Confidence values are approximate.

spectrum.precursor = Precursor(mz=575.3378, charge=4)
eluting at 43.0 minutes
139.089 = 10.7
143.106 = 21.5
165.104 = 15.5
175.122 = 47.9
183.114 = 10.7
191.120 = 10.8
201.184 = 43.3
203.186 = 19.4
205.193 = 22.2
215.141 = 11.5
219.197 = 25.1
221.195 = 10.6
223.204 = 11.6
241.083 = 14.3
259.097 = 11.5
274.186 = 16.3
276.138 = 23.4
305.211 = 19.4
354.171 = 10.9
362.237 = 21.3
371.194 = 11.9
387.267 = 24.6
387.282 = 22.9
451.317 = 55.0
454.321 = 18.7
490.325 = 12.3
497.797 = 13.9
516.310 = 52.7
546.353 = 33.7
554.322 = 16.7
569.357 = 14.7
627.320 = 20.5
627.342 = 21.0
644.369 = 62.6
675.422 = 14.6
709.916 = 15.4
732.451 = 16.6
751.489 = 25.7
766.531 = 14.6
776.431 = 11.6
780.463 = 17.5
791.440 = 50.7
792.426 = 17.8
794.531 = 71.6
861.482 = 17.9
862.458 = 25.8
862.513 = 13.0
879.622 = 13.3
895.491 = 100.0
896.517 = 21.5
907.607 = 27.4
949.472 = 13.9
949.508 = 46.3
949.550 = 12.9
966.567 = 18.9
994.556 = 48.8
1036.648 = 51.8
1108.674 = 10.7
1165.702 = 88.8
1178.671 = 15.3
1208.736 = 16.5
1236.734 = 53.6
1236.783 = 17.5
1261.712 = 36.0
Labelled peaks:
| m/z | ion |
|---|---|
| 1165.702 | b5 |
| 794.531 | b2 |
| 644.369 | y5 |
| 1236.734 | b6 |
| 516.310 | y4 |
| 1036.648 | b4 |
| 791.440 | y6 |
| 175.122 | y1 |
| 949.508 | y8 |
| 907.607 | b3 |
| 387.267 | y3 |
| 362.237 | b1 |
| 627.342 | y5-NH3 |
| 305.211 | whole tag |
| 454.321 | b3^2 |
| 1208.736 | a6 |
| 274.186 | y2 |
| 709.916 | b8-H2O^2 |
| 675.422 | b7^2 |
| 766.531 | a2 |
| 879.622 | a3 |
| 371.194 | int. QEL |
Candidate sequences:
#1 [iTRAQ8plex]-GK[iTRAQ8plex]IEEALSAFQELVR	0.99
Modifications: an iTRAQ 8-plex tag on the N-terminus and an iTRAQ 8-plex tag on K2
Matched intensity: 46%
Backbone bonds with an ion: 13 of 14
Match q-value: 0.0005
From protein: Aspartate beta-hydroxylase (ASPH, A0ABI7WJA8)
Residues: 375-389
Neutral mass: 2297.322 Da
Order not shown by the fragments: S8-A9

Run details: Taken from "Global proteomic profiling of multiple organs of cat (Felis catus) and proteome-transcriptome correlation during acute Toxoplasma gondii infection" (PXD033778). This sample is of Felis catus origin. Sample conditions: time: 7 days post-infection. Proteolysis: trypsin. The mass spectrometer used for acquisition was TripleTOF 5600.